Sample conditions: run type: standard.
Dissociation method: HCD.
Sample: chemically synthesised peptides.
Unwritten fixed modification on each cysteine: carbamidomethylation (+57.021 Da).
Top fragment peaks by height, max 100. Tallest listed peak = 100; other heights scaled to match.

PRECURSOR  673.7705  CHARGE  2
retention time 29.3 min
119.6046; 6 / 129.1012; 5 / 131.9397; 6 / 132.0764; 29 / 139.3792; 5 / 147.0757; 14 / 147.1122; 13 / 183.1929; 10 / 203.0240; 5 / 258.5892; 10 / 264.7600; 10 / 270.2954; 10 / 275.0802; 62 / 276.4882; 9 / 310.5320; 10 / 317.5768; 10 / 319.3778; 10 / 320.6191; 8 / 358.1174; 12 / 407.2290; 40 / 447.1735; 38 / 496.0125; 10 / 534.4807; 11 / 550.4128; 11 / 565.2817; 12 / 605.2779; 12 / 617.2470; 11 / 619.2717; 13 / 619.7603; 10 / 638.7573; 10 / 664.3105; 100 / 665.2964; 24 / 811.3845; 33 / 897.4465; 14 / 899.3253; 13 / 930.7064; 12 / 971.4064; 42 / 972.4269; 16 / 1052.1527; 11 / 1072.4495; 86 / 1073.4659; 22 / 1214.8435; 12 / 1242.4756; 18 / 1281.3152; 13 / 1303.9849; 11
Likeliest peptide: NCTCFPCPYK
P(correct): 0.99
Close rivals: nothing close
Formula: C57H83N15O17S3; Precursor error: +0.8 ppm; Backbone bonds with an ion: 6 of 9; Measured neutral mass: 1345.526 Da; Residues the ladder does not order: N1-C2, P6-C7, P8-Y9
Marked peaks: y5 at 664.3105, y8 at 1072.4495, b2 at 275.0802, y7 at 971.4064, y3 at 407.2290, y6 at 811.3845, y1 at 147.1122, b3-H2O at 358.1174, y1-H2O at 129.1012